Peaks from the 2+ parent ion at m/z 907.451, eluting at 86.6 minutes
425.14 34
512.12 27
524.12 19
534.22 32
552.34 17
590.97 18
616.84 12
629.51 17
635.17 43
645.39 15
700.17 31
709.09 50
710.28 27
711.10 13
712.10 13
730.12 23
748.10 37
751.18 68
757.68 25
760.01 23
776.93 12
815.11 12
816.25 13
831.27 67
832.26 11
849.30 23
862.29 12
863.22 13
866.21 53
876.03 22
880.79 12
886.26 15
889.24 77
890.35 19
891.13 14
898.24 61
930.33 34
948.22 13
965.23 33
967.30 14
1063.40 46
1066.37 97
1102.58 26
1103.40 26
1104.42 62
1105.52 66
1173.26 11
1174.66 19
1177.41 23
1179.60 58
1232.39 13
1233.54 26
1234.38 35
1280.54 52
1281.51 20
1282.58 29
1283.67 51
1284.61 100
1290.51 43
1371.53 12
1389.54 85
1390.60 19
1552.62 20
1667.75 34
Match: (-17.03)-QLGDHTLTVDNLVYDK (0.99)
Mods: cyclisation to pyroglutamate on the N-terminus
Formula: C80H124N20O28
Calculated monoisotopic mass: 1812.8894 Da
Intensity explained: 52%
Cleavages seen: 11 of 15
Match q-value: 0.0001
Precursor neutral mass: 1812.887 Da
Order not fixed by the main ion series: Q1-H5
Explained peaks: y3 (425.14), y4 (524.12), y6 (751.18), y7 (866.21), y8 (965.23), y9 (1066.37), y10 (1179.60), y11 (1280.54), b5 (534.22), b6 (635.17), b7 (748.10), b8 (849.30), b9 (948.22), b10 (1063.40), b11 (1177.41), b12 (1290.51), b13 (1389.54), b14 (1552.62), b14++ (776.93), b15 (1667.75), b7-H2O (730.12), b8-H2O (831.27), b9-H2O (930.33), b13-H2O (1371.53), prec-H2O++ (898.24), y11 13C (1281.51), b13 13C (1390.60)

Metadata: Protease for the digest: trypsin. The fragmentation method was CID, and the measurements were made on Orbitrap Fusion Lumos. Fragment masses are of low resolution, good to about 0.5 m/z.